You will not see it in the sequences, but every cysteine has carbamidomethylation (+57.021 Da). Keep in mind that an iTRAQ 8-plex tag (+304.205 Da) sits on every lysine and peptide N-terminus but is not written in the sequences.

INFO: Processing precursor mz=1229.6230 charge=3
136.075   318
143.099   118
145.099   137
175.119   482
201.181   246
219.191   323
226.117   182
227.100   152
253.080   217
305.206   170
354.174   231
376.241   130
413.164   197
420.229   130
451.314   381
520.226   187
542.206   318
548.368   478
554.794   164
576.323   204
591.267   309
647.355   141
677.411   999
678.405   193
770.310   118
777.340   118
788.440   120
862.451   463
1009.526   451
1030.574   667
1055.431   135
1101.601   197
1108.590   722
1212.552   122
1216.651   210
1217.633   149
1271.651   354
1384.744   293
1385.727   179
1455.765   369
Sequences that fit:
- AAEASGAFVYIAPEGEEVEFVDAPQQPEK [90%]
Modifications: only the fixed ones
Molecular formula: C152[13C]14H252N38[15N]2O54
Calculated mass: 3685.8613 Da
Precursor error: -3.8 ppm
Intensity explained: 64%
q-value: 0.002
Measured neutral mass: 3685.847 Da
Annotated peaks: y1 +K (451.31) | y3 +PE (677.41) | y6 +PQQ (1030.57) | y7 +A (1101.60) | y8 +D (1216.65) | b1 +A (376.24) | b3 +AE (576.32) | b4 +A (647.36) | b7 +SGA (862.45) | b8 +F (1009.53) | b9 +V (1108.59) | b10 +Y (1271.65) | b11 +I (1384.74) | b12 +A (1455.77) | y4-NH3 (788.44) | internal PQ (226.12) | internal PE (227.10) | internal PQQ (354.17) | internal PEGE (413.16) | internal PEGEE (542.21) | immonium Y (136.08)

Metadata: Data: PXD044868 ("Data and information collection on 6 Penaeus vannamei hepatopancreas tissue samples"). Organism: Penaeus vannamei. Conditions of this sample: material: hepatopancreas; treatment: white spot syndrome virus infection; time: 12 h post infection. Proteolysis was carried out with trypsin. Measured on Q Exactive HF.